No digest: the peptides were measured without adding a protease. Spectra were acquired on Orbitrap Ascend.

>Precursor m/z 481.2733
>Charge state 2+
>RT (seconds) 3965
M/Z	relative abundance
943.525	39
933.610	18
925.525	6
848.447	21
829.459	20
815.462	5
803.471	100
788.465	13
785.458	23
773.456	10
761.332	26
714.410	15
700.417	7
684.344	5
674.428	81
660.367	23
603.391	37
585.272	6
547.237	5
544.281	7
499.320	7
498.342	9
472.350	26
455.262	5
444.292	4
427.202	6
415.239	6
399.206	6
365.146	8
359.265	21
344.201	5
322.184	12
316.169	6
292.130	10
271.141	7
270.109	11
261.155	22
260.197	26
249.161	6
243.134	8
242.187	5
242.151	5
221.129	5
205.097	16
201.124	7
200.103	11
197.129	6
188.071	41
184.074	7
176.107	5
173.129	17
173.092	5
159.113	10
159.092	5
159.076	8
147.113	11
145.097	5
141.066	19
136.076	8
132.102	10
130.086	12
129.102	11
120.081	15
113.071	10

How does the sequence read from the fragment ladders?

Precursor at m/z 481.2733 and 2+, hence neutral mass 960.532 Da.

We read the y series from the C-terminus, starting from water plus a proton (19.018):
y1 147.113: +128.095 = K
y2 260.197: +113.084 = L/I
y3 359.265: +99.068 = V
y4 472.350: +113.085 = L/I
y5 603.391: +131.041 = M
y6 674.428: +71.037 = A
y7 803.471: +129.043 = E
Interval from the last y ion to the full peptide (MH+): 158.07 = possibly A + S, or G + T

From these steps alone: [158.07 Da]EAMLVLK. Read L as L or I.

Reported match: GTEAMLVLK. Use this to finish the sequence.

- GT: calculated 158.069, observed 158.07
The peptide's calculated mass is 960.531 Da.

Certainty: high, 99%
Fragment matches:
- y1+, 147.113
- y2+, 260.197
- y3+, 359.265
- y4+, 472.350
- y5+, 603.391
- y6+, 674.428
- y7+, 803.471
- b2+, 159.076
- y1-H2O+, 129.102
- y1-NH3+, 130.086
- y2-H2O+, 242.187
- y7-H2O+, 785.458
- b2-H2O+, 141.066
- b3-H2O+, 270.109
- b6-H2O+, 585.272
- b7-H2O+, 684.344
- int AML, 316.169
- int MLV, 344.201
- int AMLV, 415.239